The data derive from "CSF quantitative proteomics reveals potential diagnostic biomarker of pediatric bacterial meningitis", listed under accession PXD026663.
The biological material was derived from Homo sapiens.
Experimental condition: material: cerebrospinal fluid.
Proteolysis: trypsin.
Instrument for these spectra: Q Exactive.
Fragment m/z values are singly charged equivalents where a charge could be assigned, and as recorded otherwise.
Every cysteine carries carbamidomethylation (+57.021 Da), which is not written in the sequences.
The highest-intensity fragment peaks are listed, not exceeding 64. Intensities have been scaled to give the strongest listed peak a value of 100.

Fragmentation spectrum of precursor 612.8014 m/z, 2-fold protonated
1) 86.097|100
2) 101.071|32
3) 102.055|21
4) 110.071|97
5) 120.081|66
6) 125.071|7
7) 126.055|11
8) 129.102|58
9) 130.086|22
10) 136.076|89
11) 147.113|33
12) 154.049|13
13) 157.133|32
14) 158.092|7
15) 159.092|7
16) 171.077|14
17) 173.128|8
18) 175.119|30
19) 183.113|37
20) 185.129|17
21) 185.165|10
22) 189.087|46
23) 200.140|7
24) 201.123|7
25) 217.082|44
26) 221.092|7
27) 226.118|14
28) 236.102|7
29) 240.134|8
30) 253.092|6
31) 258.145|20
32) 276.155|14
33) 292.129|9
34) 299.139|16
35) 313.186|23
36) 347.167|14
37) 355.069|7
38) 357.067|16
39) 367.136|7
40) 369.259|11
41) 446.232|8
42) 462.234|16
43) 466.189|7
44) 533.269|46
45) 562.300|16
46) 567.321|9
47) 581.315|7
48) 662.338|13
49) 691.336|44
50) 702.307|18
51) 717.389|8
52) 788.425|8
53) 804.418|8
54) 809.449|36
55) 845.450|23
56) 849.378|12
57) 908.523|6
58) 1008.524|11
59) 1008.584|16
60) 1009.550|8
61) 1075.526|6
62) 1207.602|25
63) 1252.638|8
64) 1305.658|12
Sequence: SEYGAALAWEK (prob. 0.90)
Formula: C56H81N13O18
Mass error: +4.9 ppm
Bond coverage: 8 of 10
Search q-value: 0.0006
Protein match: Complement component C6 (C6, P13671)
Residues: 449-459
Measured neutral mass: 1223.588 Da
Order not shown by the fragments: S1-E2, A6-L7
Peak annotations: imm L/I (86.097) | imm E (102.055) | y1-H2O+ (129.102) | y1-NH3+ (130.086) | imm Y (136.076) | y1+ (147.113) | imm W (159.092) | a2+ (189.087) | b2+ (217.082) | y2-H2O+ (258.145) | y2+ (276.155) | internal-YGA (292.129) | internal-GAAL (313.186) | y3+ (462.234) | y4+ (533.269) | y6+ (717.389) | y7+ (788.425) | y8+ (845.450)